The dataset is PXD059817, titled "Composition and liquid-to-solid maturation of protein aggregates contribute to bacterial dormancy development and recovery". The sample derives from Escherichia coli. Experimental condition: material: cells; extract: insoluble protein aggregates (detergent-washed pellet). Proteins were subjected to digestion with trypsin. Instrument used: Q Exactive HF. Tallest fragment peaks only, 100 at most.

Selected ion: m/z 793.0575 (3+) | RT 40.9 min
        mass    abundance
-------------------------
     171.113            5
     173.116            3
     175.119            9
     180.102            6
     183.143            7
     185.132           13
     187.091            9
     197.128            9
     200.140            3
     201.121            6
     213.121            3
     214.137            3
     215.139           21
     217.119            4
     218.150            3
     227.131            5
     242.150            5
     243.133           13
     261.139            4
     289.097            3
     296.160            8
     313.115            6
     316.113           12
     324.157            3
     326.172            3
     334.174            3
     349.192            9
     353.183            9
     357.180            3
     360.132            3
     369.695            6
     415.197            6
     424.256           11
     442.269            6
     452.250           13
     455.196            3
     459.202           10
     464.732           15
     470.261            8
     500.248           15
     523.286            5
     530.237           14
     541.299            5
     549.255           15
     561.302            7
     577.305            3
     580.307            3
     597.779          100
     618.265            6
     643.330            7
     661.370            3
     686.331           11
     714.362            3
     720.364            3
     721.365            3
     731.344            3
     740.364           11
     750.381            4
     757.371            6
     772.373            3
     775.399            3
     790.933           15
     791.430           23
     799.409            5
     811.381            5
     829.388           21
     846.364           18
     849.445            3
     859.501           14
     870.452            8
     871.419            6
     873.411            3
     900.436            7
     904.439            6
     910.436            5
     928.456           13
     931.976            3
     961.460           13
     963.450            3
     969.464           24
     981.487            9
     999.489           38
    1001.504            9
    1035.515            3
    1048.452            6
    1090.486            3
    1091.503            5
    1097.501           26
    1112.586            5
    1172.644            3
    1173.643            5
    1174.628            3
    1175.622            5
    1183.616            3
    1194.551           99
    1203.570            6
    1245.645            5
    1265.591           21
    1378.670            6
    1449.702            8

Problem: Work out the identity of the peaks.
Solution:
171.11,VA internal
200.14,y2-H2O
201.12,y2-NH3
215.14,a2
218.15,y2
242.15,LAG internal
243.13,b2
289.10,AGC(cam) internal
296.16,b3-H2O
324.16,PPE internal
349.19,y3
353.18,b4-H2O
360.13,AGC(cam)A internal
442.27,a5
452.25,b5-H2O
455.20,PPEM internal
470.26,b5
523.29,b6-H2O
541.30,b6
549.26,y9++
577.31,y5
580.31,b7-H2O
597.78,y10++
731.34,PPEMYI internal
740.36,y6
811.38,b9-H2O
829.39,b9
910.44,b10-H2O
928.46,b10
981.49,b11-H2O
999.49,b11
1097.50,y9
1112.59,b12
1183.62,b13
1194.55,y10
1265.59,y11
1378.67,y12
1449.70,y13

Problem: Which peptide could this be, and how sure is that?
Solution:
  ELAGVAGC(cam)AVAIAPPEMYIDMAK [99%]